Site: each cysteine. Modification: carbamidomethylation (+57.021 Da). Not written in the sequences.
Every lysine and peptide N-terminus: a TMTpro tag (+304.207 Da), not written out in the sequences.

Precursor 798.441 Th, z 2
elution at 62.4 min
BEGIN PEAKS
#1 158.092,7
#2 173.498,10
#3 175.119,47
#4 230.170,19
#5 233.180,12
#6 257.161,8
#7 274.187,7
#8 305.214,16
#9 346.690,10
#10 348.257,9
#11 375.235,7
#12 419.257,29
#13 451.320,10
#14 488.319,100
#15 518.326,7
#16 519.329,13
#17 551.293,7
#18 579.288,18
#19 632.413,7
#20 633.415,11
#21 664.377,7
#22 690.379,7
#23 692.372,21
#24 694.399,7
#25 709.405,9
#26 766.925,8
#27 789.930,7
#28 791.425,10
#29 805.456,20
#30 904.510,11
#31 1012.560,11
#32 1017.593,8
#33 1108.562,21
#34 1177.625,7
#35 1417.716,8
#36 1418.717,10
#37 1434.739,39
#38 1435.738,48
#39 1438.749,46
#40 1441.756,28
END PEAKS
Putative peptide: NCLLTSDLTVR
Chance of being right: 99%
PTMs: only the fixed ones
Chemical formula: C61[13C]7H119N17[15N]2O22S
Matched intensity: 53%
Backbone bonds with an ion: 9 of 10
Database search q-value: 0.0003
Stretches of unproven order: S6-D7
Identified fragments:
BEGIN PEAKS
#1 158.092,7 = y1-NH3
#2 173.498,10 = ?
#3 175.119,47 = y1
#4 230.170,19 = ?
#5 233.180,12 = ?
#6 257.161,8 = y2-NH3
#7 274.187,7 = y2
#8 305.214,16 = whole tag
#9 346.690,10 = ?
#10 348.257,9 = ?
#11 375.235,7 = y3
#12 419.257,29 = b1
#13 451.320,10 = ?
#14 488.319,100 = y4
#15 518.326,7 = ?
#16 519.329,13 = ?
#17 551.293,7 = a2
#18 579.288,18 = b2
#19 632.413,7 = ?
#20 633.415,11 = ?
#21 664.377,7 = a3
#22 690.379,7 = y6
#23 692.372,21 = b3
#24 694.399,7 = ?
#25 709.405,9 = ?
#26 766.925,8 = ?
#27 789.930,7 = precursor-NH3++
#28 791.425,10 = y7
#29 805.456,20 = b4
#30 904.510,11 = y8
#31 1012.560,11 = ?
#32 1017.593,8 = y9
#33 1108.562,21 = b7
#34 1177.625,7 = y10
#35 1417.716,8 = ?
#36 1418.717,10 = ?
#37 1434.739,39 = ?
#38 1435.738,48 = ?
#39 1438.749,46 = ?
#40 1441.756,28 = ?
END PEAKS

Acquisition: The sample material stems from Rattus norvegicus. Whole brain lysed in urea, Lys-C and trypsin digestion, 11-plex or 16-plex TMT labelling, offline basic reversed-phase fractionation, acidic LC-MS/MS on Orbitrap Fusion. The sample: material: whole brain. The protease here was trypsin. Precursors were fragmented using HCD; instrument: Orbitrap Fusion.